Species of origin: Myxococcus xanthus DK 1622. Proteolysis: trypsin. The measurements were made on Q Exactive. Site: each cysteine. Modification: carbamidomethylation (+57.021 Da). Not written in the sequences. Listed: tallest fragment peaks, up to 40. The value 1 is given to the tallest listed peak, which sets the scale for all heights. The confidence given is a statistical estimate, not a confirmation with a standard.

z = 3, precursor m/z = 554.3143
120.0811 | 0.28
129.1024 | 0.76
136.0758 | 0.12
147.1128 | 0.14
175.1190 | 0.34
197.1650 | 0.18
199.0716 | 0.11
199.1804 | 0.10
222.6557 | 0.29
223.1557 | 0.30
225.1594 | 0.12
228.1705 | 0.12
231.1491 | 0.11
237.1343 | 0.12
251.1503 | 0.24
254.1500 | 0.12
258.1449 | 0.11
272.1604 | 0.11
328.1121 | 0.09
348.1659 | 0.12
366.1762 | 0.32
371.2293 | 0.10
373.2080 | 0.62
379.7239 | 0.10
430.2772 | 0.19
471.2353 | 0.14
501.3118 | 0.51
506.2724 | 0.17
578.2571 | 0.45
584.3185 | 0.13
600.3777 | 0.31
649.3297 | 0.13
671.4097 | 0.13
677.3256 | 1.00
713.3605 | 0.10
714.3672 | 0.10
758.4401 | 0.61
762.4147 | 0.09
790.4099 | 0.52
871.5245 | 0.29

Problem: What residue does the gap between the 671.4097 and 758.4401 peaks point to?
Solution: Gap 87.0304: serine (S), residue mass 87.0320.

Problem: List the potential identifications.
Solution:
- HIDPDVIISAVKPEK	high, 99%

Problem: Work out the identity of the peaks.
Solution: 147.1128 = y1; 373.2080 = y3; 600.3777 = y5; 671.4097 = y6; 758.4401 = y7; 379.7239 = y7^2; 871.5245 = y8; 251.1503 = b2; 366.1762 = b3; 578.2571 = b5; 677.3256 = b6; 790.4099 = b7; 129.1024 = y1-H2O; 258.1449 = y2-H2O; 348.1659 = b3-H2O; 223.1557 = a2; 649.3297 = a6; 762.4147 = a7; 228.1705 = internal VK; 254.1500 = internal ISA-H2O; 272.1604 = internal ISA; 328.1121 = internal DPD; 371.2293 = internal ISAV
Apparently also in the isolation window: HVYALEESEVAALAR (3+, m/z 553.29): 175.1190 = y1; 237.1343 = b2; 430.2772 = y4; 471.2353 = b4; 501.3118 = y5; 584.3185 = b5; 713.3605 = b6